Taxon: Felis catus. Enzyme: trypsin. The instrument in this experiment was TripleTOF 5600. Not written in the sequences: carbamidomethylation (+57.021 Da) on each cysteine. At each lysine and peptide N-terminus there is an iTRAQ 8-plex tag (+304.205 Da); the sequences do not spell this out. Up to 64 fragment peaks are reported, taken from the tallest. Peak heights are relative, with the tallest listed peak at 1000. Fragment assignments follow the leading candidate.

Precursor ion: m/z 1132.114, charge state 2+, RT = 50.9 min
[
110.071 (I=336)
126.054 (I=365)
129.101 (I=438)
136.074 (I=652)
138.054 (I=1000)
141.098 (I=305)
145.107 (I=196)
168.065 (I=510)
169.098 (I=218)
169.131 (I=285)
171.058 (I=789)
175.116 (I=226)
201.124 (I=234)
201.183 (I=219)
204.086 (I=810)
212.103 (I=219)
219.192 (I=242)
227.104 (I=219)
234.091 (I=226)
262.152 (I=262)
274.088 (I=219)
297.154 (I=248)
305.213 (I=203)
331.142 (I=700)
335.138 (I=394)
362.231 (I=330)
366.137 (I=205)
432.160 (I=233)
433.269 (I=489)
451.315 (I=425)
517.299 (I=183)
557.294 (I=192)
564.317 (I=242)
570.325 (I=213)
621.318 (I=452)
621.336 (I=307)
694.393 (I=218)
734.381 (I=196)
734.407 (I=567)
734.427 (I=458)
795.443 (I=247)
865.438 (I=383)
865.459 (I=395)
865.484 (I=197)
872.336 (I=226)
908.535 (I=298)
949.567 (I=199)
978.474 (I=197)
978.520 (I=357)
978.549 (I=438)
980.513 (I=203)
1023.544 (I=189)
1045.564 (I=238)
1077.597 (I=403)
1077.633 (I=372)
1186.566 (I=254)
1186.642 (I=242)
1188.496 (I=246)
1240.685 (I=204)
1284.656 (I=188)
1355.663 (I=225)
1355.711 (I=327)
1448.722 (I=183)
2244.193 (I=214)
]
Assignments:
mz,ion
451.32,y1+ +K
694.39,y3+ +NE
795.44,y4+ +T
908.54,y5+ +I
1023.54,y6+ +D
1186.64,y7+ +Y
362.23,b1+ +G
433.27,b2+ +A
564.32,b3+ +M
621.34,b4+ +G
734.41,b5+ +I
865.46,b6+ +M
978.55,b7+ +L
1077.60,b8+ +V
1240.69,b9+ +Y
1355.71,b10+ +D
136.07,imm(Y)
305.21,whole tag
Top hit: GAMGIMLVYDITNEK
Probability: 99%
Chemical formula: C86[13C]14H167N23[15N]2O29S2
Explained intensity: 30%
Bonds covered: 13 of 14
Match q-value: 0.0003
Precursor neutral mass: 2262.213 Da
Stretches of unproven order: N13-E14